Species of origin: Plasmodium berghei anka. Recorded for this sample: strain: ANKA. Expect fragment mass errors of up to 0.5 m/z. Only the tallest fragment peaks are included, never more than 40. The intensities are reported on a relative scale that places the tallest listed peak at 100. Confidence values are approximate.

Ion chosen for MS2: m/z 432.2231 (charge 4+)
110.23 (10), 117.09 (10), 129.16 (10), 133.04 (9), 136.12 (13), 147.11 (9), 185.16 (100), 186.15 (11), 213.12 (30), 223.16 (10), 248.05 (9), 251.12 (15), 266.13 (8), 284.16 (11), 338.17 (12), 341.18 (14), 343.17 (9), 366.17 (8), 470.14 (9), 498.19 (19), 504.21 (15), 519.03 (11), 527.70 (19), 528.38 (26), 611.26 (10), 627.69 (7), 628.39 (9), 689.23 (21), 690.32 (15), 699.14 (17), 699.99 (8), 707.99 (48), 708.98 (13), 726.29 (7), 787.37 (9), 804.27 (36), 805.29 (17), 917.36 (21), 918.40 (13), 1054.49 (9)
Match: VLVC(+57.02)SIHLN(+0.98)GQYGHK
Probability: 0.85
Close rivals: VLVC(+57.02)SIHLNGQ(+0.98)YGHK [0.15]
Too few site-determining ions to place the modification firmly.
Calculated mass: 1724.8668 Da; Explained intensity: 61%; Backbone bonds with an ion: 11 of 14
What each peak is for the leading candidate:
110.23 10 none
117.09 10 none
129.16 10 y1-H2O
133.04 9 none
136.12 13 Imm-Y
147.11 9 y1
185.16 100 a2
186.15 11 none
213.12 30 b2
223.16 10 none
248.05 9 none
251.12 15 none
266.13 8 y2-H2O
284.16 11 y2
338.17 12 none
341.18 14 y3
343.17 9 none
366.17 8 none
470.14 9 none
498.19 19 none
504.21 15 y4
519.03 11 none
527.70 19 y9^2
528.38 26 none
611.26 10 none
627.69 7 y11^2
628.39 9 none
689.23 21 y6
690.32 15 none
699.14 17 none
699.99 8 none
707.99 48 y12^2
708.98 13 none
726.29 7 none
787.37 9 none
804.27 36 y7
805.29 17 y7 13C
917.36 21 y8
918.40 13 y8 13C
1054.49 9 y9